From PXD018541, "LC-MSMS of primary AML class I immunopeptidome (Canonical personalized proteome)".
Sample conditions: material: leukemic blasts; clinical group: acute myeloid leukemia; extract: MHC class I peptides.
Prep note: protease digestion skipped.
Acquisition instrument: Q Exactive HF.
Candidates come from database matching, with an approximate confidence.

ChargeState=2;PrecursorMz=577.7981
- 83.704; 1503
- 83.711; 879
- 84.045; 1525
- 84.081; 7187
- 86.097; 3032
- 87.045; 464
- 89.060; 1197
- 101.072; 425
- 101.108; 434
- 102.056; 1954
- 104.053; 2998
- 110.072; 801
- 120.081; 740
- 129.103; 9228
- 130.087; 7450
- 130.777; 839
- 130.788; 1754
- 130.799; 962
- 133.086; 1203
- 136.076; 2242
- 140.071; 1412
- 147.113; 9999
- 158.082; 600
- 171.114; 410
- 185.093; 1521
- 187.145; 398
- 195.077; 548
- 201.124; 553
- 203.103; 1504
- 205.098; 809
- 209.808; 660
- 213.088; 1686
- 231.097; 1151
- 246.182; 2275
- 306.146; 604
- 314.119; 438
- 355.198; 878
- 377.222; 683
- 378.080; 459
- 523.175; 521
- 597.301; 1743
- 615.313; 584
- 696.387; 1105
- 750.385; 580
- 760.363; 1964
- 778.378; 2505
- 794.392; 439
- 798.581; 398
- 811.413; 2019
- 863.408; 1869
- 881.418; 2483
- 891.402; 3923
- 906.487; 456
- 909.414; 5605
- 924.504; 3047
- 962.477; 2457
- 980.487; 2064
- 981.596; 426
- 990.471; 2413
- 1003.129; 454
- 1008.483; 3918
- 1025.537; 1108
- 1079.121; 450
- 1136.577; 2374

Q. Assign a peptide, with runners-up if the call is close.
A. ETLDRYMVK
Confidence: 0.99

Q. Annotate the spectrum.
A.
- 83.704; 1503 ?
- 83.711; 879 ?
- 84.045; 1525 imm(E-H2O)
- 84.081; 7187 imm(K-NH3)
- 86.097; 3032 imm(L/I)
- 87.045; 464 ?
- 89.060; 1197 ?
- 101.072; 425 ?
- 101.108; 434 imm(K)
- 102.056; 1954 a1
- 104.053; 2998 imm(M)
- 110.072; 801 ?
- 120.081; 740 ?
- 129.103; 9228 y1-H2O
- 130.087; 7450 y1-NH3
- 130.777; 839 ?
- 130.788; 1754 ?
- 130.799; 962 ?
- 133.086; 1203 ?
- 136.076; 2242 imm(Y)
- 140.071; 1412 ?
- 147.113; 9999 y1
- 158.082; 600 ?
- 171.114; 410 ?
- 185.093; 1521 ?
- 187.145; 398 ?
- 195.077; 548 ?
- 201.124; 553 ?
- 203.103; 1504 a2
- 205.098; 809 ?
- 209.808; 660 ?
- 213.088; 1686 b2-H2O
- 231.097; 1151 b2
- 246.182; 2275 y2
- 306.146; 604 ?
- 314.119; 438 ?
- 355.198; 878 ?
- 377.222; 683 y3
- 378.080; 459 ?
- 523.175; 521 ?
- 597.301; 1743 b5-H2O
- 615.313; 584 b5
- 696.387; 1105 y5
- 750.385; 580 ?
- 760.363; 1964 b6-H2O
- 778.378; 2505 b6
- 794.392; 439 y6-NH3
- 798.581; 398 ?
- 811.413; 2019 y6
- 863.408; 1869 ?
- 881.418; 2483 a7
- 891.402; 3923 b7-H2O
- 906.487; 456 y7-H2O
- 909.414; 5605 b7
- 924.504; 3047 y7
- 962.477; 2457 ?
- 980.487; 2064 a8
- 981.596; 426 ?
- 990.471; 2413 b8-H2O
- 1003.129; 454 ?
- 1008.483; 3918 b8
- 1025.537; 1108 y8
- 1079.121; 450 ?
- 1136.577; 2374 ?